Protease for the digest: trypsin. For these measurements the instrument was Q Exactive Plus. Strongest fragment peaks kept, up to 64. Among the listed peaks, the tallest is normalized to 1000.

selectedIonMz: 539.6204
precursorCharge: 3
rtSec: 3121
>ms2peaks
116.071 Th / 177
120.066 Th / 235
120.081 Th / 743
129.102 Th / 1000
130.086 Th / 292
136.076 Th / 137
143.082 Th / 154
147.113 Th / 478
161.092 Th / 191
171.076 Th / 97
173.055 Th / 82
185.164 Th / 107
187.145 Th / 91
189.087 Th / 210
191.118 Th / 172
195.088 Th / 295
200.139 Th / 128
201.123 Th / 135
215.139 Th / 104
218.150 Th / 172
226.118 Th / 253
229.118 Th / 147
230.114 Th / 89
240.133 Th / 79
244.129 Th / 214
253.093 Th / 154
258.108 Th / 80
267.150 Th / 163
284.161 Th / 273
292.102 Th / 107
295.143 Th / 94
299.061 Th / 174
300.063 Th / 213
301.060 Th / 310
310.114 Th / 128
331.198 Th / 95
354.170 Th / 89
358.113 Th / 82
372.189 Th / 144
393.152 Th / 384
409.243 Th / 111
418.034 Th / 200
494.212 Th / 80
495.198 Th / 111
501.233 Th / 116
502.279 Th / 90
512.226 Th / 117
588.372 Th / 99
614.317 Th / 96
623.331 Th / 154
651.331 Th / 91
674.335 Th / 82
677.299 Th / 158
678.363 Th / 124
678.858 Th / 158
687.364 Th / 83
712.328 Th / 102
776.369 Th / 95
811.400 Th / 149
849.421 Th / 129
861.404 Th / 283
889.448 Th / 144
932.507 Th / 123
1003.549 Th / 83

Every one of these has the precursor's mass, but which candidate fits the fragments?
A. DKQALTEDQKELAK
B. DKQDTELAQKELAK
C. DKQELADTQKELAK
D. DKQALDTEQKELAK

Option C. Matched fragment ions of the b and y series: 7 for A, 7 for B, 13 for C and 7 for D.

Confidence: firm
Assigned peaks: y1+ (147.113), y2+ (218.150), y5+ (588.372), y7++ (409.243), y8+ (932.507), y9+ (1003.549), y9++ (502.279), y11++ (623.331), y12++ (687.364), b2+ (244.129), b3+ (372.189), b4+ (501.233), b5+ (614.317), y1-H2O+ (129.102), y1-NH3+ (130.086), y2-H2O+ (200.139), y2-NH3+ (201.123), y12-H2O++ (678.363), y12-NH3++ (678.858), b2-H2O+ (226.118)